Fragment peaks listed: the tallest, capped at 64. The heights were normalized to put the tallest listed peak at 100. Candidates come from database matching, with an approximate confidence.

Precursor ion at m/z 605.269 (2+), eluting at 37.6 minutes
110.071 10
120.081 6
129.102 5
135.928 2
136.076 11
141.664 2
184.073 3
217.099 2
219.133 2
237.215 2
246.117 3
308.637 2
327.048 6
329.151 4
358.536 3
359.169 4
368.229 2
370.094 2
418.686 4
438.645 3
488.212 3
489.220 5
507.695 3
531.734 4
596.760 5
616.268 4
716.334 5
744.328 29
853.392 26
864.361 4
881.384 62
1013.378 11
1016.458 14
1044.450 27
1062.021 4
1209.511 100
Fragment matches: 329.151 -> y(2); 359.169 -> b(3); 488.212 -> b(4); 616.268 -> b(5); 308.637 -> b(5)²⁺; 744.328 -> b(6); 881.384 -> b(7); 1044.450 -> b(8); 864.361 -> b(7)-NH3; 716.334 -> a(6); 853.392 -> a(7); 1016.458 -> a(8); 596.760 -> prec-NH3²⁺; 110.071 -> imm. H; 120.081 -> imm. F; 136.076 -> imm. Y
ID: RSDEQQHYF
ID confidence: confident
Calculated monoisotopic mass: 1208.5210 Da | Cleavages seen: 6 of 8 | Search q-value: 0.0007 | Source protein: Protein phosphatase PTC7 homolog (PPTC7, Q8NI37) | Location: 172-180 | Taxon: Homo sapiens | Order not fixed by the main ion series: R1-D3

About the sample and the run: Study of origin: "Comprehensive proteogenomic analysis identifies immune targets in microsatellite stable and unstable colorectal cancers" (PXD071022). The sample material stems from Homo sapiens. The sample: material: primary tumor tissue (colon); clinical group: colorectal adenocarcinoma; extract: HLA class I peptides (W6/32 immunoprecipitation). The spectra come from peptides that were not subjected to protease digestion. Instrument = Orbitrap Ascend.